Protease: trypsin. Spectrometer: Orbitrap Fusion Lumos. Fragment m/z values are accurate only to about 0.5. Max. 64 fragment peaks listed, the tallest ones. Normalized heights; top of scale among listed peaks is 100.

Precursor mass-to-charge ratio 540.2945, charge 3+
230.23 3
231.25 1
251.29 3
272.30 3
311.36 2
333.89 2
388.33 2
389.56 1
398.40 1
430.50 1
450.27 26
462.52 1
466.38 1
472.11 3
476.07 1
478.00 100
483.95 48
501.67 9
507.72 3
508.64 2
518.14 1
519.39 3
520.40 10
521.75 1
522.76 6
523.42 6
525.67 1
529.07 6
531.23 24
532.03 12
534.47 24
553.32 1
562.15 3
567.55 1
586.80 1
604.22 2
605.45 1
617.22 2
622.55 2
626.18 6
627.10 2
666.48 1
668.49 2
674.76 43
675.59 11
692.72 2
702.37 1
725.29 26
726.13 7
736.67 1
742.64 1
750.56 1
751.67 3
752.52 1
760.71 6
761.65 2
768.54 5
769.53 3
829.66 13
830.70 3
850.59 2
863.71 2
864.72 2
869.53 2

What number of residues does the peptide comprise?
Peptide length = 15 residues.

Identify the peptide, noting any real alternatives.
VATPQQAQEVHAAIR (confidence 0.99)

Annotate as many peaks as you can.
483.95: y13^3 | 674.76: y12^2 | 725.29: y13^2 | 450.27: y12^3 | 534.47: prec-H2O^3 | 760.71: y14^2 | 562.15: y10^2 | 272.30: b3